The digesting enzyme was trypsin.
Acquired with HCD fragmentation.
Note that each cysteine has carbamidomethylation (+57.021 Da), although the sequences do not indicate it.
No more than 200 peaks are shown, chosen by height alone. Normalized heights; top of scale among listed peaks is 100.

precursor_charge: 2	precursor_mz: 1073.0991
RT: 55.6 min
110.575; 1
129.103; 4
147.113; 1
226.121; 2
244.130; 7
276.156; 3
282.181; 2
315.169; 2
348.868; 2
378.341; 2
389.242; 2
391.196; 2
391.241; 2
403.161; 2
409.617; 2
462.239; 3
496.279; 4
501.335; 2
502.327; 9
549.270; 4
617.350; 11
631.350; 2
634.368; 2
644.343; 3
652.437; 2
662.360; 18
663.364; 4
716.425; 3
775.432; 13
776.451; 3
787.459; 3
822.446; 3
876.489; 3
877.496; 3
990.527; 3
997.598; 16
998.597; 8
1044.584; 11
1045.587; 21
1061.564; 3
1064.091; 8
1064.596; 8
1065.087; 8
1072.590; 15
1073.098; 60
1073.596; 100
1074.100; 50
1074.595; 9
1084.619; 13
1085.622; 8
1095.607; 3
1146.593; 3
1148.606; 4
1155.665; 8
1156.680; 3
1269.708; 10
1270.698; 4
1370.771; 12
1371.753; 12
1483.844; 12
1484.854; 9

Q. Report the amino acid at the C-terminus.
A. It is lysine (K).

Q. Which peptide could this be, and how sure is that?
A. KDFASILTNASPLAVN(deam)LLEK
Probability: 0.99

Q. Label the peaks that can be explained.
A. 129.103 (y1-H2O), 147.113 (y1), 226.121 (b2-H2O), 244.130 (b2), 276.156 (y2), 282.181 (internal PLA), 389.242 (y3), 391.196 (b3), 462.239 (b4), 496.279 (internal PLAVN(deam)), 502.327 (y4), 549.270 (b5), 617.350 (y5), 644.343 (b6-H2O), 662.360 (b6), 663.364 (b6 13C), 716.425 (y6), 775.432 (b7), 787.459 (y7), 822.446 (b16^2+), 876.489 (b8), 877.496 (b8 13C), 990.527 (b9), 997.598 (y9), 998.597 (y9 13C), 1061.564 (b10), 1064.091 (precursor-H2O^2+), 1064.596 (precursor-H2O^2+ 13C), 1073.098 (precursor^2+), 1073.596 (precursor^2+ 13C), 1074.100 (precursor^2+ 13C2), 1074.595 (precursor^2+ 13C3), 1084.619 (y10), 1085.622 (y10 13C), 1148.606 (b11), 1155.665 (y11), 1269.708 (y12), 1370.771 (y13), 1483.844 (y14), 1484.854 (y14 13C)

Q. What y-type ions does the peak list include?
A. y1, y2, y3, y4, y5, y6, y7, y9, y10, y11, y12, y13 and y14.

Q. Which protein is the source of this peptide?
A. Mitogen-activated protein kinase 12 (MAPK12, P53778), residues 271 to 290.

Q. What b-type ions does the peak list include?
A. b2, b3, b4, b5, b6, b7, b8, b9, b10, b11 and b16.